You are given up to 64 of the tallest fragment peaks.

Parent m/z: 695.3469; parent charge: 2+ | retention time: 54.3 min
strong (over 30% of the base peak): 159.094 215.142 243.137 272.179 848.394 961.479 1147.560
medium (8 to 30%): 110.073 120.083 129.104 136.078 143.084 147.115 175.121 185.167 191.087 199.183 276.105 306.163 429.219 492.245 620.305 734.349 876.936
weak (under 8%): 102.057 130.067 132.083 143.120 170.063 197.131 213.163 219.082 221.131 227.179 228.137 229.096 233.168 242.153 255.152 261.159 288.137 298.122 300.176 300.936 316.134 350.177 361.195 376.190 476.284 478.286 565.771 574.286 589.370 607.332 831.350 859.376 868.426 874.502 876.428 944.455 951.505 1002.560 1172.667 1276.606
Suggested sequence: LEWINNQWMR
Probability: 99%
Modified residues: none; Calculated monoisotopic mass: 1388.6659 Da; Explained intensity: 66%; Bond coverage: 9 of 9; Neutral mass: 1388.679 Da; Stretches of unproven order: none
Peak labels:
y1 175.12
y2 306.16
y3 492.25
y4 620.31
y5 734.35
y6 848.39
y7 961.48
y8 1147.56
y8^2 574.29
y9 1276.61
b2 243.14
b3 429.22
y7-NH3 944.46
y8-NH3^2 565.77
a2 215.14
int. IN 228.14
int. NN 229.10
int. WI-CO 272.18
int. EW-CO 288.14
int. EW-H2O 298.12
int. WI 300.18
int. EW 316.13
immonium E 102.06
immonium W 159.09

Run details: Experimental condition: material: bacterial cells; medium: meat simulation medium; time: exponential growth phase. Digestion of the proteins employed trypsin. MS2 spectra: HCD, acquired on Q Exactive HF-X.